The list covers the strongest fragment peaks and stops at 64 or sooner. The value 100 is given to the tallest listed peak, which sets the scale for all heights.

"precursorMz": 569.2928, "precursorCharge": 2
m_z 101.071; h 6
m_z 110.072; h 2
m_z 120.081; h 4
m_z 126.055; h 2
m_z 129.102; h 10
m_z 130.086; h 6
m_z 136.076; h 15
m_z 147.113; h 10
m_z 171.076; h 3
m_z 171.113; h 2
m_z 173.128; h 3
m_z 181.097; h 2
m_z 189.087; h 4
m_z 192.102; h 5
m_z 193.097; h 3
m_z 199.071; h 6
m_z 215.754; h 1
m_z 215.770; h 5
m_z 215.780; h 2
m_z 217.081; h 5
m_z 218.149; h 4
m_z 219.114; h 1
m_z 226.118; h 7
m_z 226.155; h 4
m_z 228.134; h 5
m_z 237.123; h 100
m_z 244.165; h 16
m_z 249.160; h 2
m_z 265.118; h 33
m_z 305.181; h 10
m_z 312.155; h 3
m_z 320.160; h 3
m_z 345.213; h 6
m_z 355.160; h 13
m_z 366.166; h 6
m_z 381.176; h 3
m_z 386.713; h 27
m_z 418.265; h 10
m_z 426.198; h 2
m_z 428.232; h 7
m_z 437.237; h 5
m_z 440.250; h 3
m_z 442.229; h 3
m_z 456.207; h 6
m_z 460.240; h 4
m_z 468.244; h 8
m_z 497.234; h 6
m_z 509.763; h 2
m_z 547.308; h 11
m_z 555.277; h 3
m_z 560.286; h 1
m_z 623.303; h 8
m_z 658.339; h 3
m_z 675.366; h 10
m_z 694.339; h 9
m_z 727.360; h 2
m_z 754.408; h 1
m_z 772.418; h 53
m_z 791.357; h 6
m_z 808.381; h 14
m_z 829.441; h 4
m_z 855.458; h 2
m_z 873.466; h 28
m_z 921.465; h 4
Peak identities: 101.07 [immonium Q] | 129.10 [y1-H2O] | 130.09 [y1-NH3] | 136.08 [immonium Y] | 147.11 [y1] | 218.15 [y2] | 226.12 [internal PQ] | 237.12 [a2] | 265.12 [b2] | 305.18 [y3] | 355.16 [internal PQE] | 366.17 [b3] | 386.71 [y7++] | 418.27 [y4] | 428.23 [y8-H2O++] | 437.24 [y8++] | 456.21 [internal TPQE] | 468.24 [internal PQEI] | 509.76 [y9-H2O++] | 547.31 [y5] | 555.28 [internal PQEIS] | 560.29 [precursor-H2O++] | 658.34 [y6-NH3] | 675.37 [y6] | 754.41 [y7-H2O] | 772.42 [y7] | 855.46 [y8-H2O] | 873.47 [y8]
Top hit: TYTPQEISAK
Chance of being right: 99%
PTMs: none
Elemental formula: C50H80N12O18
Mass error: -0.3 ppm
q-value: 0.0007
Measured neutral mass: 1136.571 Da
Stretches of unproven order: T1-Y2

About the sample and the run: Proteins extracted in Laemmli buffer with DTT, sonication, 95 °C, then urea; SDS-PAGE in-gel tryptic digest; label-free nanoLC-MS/MS on C18 with Q Exactive HF, data-dependent top-20 HCD; X!Tandem search against metagenomes. Conditions of this sample: organism: microbial mat metagenome (Epsilon- and Gammaproteobacteria); material: filamentous microbial biofilm; setting: shallow-water marine gas vent, about 3 m depth; extract: total protein, Laemmli buffer and urea, in-gel trypsin digest; method: label-free nanoLC-MS/MS, C18, Q Exactive HF, data-dependent acquisition. Proteolysis was carried out with trypsin.